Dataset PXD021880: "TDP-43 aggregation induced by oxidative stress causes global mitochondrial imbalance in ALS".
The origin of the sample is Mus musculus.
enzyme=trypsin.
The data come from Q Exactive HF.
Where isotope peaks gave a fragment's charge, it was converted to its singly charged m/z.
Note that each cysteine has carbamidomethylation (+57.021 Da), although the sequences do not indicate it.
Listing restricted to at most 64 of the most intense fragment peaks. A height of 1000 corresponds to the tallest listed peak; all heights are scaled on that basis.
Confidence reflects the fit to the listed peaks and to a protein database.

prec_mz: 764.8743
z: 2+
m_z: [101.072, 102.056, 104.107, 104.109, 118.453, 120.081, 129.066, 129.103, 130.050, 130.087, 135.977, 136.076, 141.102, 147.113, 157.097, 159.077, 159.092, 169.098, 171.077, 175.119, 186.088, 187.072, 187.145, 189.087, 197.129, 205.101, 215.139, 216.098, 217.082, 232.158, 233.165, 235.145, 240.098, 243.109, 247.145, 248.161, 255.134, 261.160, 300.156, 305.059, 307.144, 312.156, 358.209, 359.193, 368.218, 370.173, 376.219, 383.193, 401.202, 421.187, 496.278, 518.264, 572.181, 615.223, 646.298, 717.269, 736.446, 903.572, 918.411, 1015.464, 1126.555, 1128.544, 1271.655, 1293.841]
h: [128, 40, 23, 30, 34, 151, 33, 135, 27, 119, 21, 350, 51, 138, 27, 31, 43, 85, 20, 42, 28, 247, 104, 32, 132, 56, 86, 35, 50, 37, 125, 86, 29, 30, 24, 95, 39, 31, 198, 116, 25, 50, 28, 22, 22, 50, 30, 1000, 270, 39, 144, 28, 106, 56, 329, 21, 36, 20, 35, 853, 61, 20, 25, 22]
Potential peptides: {"DALTLPGSQPQNCK": "secure"}
Modified residues: only the fixed ones
Molecular formula: C63H105N19O23S
Monoisotopic mass: 1527.7351 Da
Precursor error: -0.7 ppm
Explained intensity: 65%
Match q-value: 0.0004
Protein: TATA box-binding protein-associated factor RNA polymerase I subunit C (Taf1c, Q6PDZ2)
Precursor neutral mass: 1527.734 Da
Fragment assignments: b4-18 (383.193); y9 (1015.464); y5 (646.298); b4 (401.202); b2 (187.072); b3 (300.156); b5-18 (496.278); y1 (147.113); y1-18 (129.103); int. LT-18 (197.129); Imm-Q (101.072); y1-17 (130.087); int. LT-28 (187.145); int. LT (215.139); int. PGSQ (370.173); y3 (421.187); int. SQ (216.098); y8 (918.411); a2 (159.077); int. QN (243.109); y2 (307.144); y10 (1128.544)